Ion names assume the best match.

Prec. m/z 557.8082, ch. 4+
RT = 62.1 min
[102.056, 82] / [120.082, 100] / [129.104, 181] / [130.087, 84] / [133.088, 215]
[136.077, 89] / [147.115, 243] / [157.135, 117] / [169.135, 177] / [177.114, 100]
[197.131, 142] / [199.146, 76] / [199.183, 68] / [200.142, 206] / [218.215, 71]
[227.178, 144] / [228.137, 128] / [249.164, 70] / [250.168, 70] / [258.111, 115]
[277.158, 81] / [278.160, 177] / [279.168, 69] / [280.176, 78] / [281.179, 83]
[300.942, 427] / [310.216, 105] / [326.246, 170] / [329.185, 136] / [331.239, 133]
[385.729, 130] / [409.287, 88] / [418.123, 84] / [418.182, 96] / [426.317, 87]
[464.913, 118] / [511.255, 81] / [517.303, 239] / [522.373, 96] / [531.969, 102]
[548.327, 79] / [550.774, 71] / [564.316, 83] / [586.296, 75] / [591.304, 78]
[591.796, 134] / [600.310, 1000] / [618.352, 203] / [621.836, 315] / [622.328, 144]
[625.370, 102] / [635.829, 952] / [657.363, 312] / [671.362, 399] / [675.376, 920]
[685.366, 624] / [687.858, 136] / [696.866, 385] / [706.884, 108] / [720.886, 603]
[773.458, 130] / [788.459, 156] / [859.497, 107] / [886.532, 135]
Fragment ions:
ion	m/z
y1 +K	147.115
y3 +AL	331.239
y5 +GE	517.303
y6 +T	618.352
y7 +G	675.376
y8 +I	788.459
y9 +A	859.497
y12(2+) +D[Cation:Ca]AV	591.796
y14(2+) +PL	696.866
b2 +VP	197.131
b4 +VL	409.287
b5 +I	522.373
y1-H2O	129.104
y1-NH3	130.087
y7-H2O	657.363
y7-H2O(2+)	329.185
y8-H2O(2+)	385.729
y14-H2O(2+)	687.858
a2	169.135
internal-GEA	258.111
internal-PVL	310.216
internal-VLI	326.246
imm E	102.056
Top candidate: VPVLIANEPLDAVAIGTGEALK + a calcium ion in place of two protons (+37.947 Da) (site open) (confidence 90%)

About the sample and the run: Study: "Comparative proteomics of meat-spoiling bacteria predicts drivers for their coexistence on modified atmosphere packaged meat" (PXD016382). Digestion: trypsin. The instrument in this experiment was Q Exactive HF-X; ions were fragmented by HCD.